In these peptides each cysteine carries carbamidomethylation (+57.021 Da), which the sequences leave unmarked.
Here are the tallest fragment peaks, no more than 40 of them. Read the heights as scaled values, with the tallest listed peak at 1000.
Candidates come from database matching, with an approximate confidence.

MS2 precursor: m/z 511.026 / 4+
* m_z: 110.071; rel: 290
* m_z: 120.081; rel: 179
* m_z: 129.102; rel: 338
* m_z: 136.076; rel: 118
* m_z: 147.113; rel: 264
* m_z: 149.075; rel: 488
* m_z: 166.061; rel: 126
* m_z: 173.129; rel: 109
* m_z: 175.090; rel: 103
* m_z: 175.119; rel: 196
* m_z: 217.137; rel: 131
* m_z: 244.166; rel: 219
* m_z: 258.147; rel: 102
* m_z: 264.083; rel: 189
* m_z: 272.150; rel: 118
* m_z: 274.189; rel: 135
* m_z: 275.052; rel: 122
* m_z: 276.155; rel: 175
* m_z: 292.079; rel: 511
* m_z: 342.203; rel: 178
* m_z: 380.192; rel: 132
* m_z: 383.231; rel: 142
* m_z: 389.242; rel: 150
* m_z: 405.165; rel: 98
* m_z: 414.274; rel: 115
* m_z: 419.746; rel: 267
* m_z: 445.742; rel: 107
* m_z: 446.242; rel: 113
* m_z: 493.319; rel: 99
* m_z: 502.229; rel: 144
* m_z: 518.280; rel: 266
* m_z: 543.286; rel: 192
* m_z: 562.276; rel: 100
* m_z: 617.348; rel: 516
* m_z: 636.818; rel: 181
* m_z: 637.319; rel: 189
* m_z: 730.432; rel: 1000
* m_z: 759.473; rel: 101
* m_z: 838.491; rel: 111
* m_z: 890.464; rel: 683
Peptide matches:
  LRVPEGPGAHEELLPGDVR 90%
Monoisotopic mass: 2040.0752 Da
Backbone bonds with an ion: 5 of 18
Neutral mass: 2040.075 Da
Residues whose order the peaks leave open: L1-E12, G16-D17
Ions assigned:
| m/z | ion |
|---|---|
| 110.071 | imm H |
| 175.119 | y1 |
| 272.150 | y5²⁺ |
| 274.189 | y2 |
| 446.242 | y4 |
| 543.286 | y5 |
| 636.818 | b12²⁺ |
| 637.319 | b12²⁺ iso1 |
Looks chimeric with: MCLVEIEK, charge 2, m/z 511.26; its peaks: y1 147.113, y2 276.155, b2 292.079, y3 389.242, b3 405.165, y4 518.280, y5 617.348, y6 730.432, y7 890.464

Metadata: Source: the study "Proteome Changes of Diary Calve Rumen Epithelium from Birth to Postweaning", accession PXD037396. Source organism: Bos taurus. Sample conditions: strain: Holstein; material: rumen epithelium. Proteins were proteolysed with trypsin. Precursors were fragmented using HCD; instrument: Q Exactive HF.